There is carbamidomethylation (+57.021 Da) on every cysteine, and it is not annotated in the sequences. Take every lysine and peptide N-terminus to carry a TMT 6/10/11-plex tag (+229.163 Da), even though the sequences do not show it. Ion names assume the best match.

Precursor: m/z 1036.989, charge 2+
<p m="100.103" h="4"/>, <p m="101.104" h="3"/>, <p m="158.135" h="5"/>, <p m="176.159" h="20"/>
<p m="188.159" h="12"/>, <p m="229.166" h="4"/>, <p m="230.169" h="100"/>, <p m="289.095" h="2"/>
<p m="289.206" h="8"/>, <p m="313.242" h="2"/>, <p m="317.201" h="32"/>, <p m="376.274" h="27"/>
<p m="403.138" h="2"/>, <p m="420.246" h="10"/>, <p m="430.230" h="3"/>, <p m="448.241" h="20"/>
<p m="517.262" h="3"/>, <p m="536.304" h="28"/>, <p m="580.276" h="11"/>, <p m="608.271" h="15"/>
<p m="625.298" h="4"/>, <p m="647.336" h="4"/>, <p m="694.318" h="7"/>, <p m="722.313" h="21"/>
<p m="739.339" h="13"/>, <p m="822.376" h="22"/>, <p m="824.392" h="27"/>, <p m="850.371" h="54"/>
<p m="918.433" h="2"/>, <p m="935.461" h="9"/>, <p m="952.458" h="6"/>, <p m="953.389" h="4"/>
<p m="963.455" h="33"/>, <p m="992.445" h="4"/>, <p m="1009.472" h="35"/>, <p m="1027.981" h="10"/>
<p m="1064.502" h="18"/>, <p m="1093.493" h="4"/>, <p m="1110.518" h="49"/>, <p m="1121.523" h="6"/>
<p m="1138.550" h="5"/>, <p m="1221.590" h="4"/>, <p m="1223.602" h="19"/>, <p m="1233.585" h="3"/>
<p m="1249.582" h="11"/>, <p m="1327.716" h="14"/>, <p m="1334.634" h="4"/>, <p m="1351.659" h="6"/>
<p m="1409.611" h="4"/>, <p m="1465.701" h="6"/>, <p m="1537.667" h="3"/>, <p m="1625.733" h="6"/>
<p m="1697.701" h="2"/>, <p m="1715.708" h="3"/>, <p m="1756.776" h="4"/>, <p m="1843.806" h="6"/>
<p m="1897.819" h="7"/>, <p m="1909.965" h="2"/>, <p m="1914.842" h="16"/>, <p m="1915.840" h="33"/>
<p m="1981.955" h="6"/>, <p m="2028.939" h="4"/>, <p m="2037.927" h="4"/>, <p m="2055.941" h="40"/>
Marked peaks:
ion	m/z
y1	376.27
y2	536.30
y4	824.39
y5	952.46
y6	1009.47
y7	1110.52
y8	1223.60
y9	1351.66
y10	1465.70
y11	1625.73
y12	1756.78
b1	317.20
b2	448.24
b3	608.27
b4	722.31
b5	850.37
b6	963.46
b7	1064.50
b8	1121.52
b9	1249.58
b10	1409.61
b11	1537.67
b12	1697.70
y3-NH3	647.34
y6-NH3	992.45
y7-NH3	1093.49
y9-NH3	1334.63
b2-H2O	430.23
a1	289.21
a2	420.25
a3	580.28
a4	694.32
a5	822.38
a6	935.46
a9	1221.59
parent-H2O^2	1027.98
QC internal	289.10
CNQ internal	403.14
cleaved tag	230.17
Peptide call: SMCNQITGQCQCK (confidence 99%)
Modifications: only the fixed ones
Calculated monoisotopic mass: 2071.9677 Da
Matched intensity: 75%
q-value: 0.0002
From protein: Laminin subunit beta-1 (NEMVEDRAFT_v1g187372, A7S9X8)
Position in protein: 1075-1087
Stretches of unproven order: none

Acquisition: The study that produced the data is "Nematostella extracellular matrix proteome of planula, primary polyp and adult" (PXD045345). Sample origin: Nematostella vectensis. Conditions of this sample: material: decellularized mesoglea (extracellular matrix). Digested with trypsin. Note that the instrument was Q Exactive.